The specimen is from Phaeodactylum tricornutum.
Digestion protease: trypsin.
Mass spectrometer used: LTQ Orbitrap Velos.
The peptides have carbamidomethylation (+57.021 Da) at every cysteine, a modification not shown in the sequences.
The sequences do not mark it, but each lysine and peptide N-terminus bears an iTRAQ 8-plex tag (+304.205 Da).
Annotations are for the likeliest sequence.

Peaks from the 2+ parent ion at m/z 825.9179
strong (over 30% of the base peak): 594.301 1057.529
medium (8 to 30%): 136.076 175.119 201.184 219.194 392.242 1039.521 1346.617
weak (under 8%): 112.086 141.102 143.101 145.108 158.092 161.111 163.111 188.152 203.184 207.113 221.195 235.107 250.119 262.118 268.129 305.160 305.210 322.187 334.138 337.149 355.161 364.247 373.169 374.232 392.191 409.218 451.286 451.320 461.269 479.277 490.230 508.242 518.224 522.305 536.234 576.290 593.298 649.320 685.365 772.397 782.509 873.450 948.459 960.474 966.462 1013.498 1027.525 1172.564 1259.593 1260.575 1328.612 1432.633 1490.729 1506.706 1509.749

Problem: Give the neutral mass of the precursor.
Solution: Subtract 1.00728 from the m/z and multiply the result by 2: 1649.821 Da.

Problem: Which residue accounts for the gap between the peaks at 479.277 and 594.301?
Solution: It works out to 115.024, which fits asparagine (N) with deamidation (residue mass 115.027).

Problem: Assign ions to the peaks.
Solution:
| m/z | ion |
|---|---|
| 175.119 | y1 |
| 322.187 | y2 |
| 409.218 | y3 |
| 522.305 | y4 |
| 685.365 | y5 |
| 772.397 | y6 |
| 873.450 | y7 |
| 960.474 | y8 |
| 1057.529 | y9 |
| 1172.564 | y10 |
| 1259.593 | y11 |
| 392.242 | b1 |
| 479.277 | b2 |
| 594.301 | b3 |
| 966.462 | b7 |
| 158.092 | y1-NH3 |
| 305.160 | y2-NH3 |
| 392.191 | y3-NH3 |
| 1039.521 | y9-H2O |
| 461.269 | b2-H2O |
| 576.290 | b3-H2O |
| 948.459 | b7-H2O |
| 364.247 | a1 |
| 451.286 | a2 |
| 207.113 | int SF-CO |
| 235.107 | int SF |
| 373.169 | int PSTS |
| 536.234 | int PSTSY |
| 649.320 | int PSTSYI |
| 112.086 | imm. R-NH3 |
| 136.076 | imm. Y |
| 305.210 | cleaved tag |

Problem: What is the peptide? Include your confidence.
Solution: {"SSN(deam)PSTSYISFR": "99%"}

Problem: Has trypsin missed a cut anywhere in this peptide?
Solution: None.

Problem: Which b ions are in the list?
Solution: b1, b2, b3 and b7.

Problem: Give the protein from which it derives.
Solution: Uncharacterized protein (PTTT1_LOCUS30580, A0A8J9X5B4), residues 52 to 63.